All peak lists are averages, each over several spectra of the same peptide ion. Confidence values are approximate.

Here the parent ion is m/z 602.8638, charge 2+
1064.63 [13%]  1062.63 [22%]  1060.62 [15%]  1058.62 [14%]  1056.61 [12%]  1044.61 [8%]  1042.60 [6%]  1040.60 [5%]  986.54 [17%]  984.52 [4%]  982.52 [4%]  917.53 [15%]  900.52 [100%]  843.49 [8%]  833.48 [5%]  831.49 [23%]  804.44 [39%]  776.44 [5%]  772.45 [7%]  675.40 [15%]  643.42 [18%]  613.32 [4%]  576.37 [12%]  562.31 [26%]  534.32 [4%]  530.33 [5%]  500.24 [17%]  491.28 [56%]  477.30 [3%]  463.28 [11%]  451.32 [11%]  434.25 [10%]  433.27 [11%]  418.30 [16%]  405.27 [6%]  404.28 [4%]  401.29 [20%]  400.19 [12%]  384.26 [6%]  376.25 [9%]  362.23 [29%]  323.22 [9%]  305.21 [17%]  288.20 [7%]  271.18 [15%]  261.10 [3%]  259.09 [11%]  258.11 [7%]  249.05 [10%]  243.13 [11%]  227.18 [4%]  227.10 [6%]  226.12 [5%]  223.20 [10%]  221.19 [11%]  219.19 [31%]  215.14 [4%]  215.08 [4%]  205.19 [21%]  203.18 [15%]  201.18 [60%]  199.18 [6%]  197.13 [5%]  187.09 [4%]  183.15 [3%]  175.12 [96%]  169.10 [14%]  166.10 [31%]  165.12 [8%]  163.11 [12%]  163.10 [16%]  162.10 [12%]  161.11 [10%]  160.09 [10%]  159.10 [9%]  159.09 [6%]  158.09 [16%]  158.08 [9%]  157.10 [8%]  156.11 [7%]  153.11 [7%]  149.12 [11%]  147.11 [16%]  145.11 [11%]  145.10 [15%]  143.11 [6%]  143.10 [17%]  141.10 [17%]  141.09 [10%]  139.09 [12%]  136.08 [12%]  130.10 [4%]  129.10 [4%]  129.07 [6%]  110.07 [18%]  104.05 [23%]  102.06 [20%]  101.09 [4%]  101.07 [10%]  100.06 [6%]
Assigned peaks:
y1	175.12
b5	804.44
b1	362.23
b3	562.31
Imm-E	102.06
y3	401.29
y5	643.42
cleaved tag	305.21
y1-NH3	158.09
y2-NH3	271.18
b6	917.53
b4	675.40
b2	433.27
y7	843.49
y6	772.45
y2	288.20
y3-NH3	384.26
a2	405.27
y4	530.33
a5	776.44
a3	534.32
Assignment: [iTRAQ8plex]-GAELELLR - 99%
Modifications: an iTRAQ 8-plex tag on the N-terminus
Theoretical neutral mass: 1203.7130 Da
Share of listed intensity explained: 28%
Source protein: Isoleucine--tRNA ligase (ileS, P00956)
Taxon: Escherichia coli

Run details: Sampled organism(s): Escherichia coli. Which fragmentation method? HCD.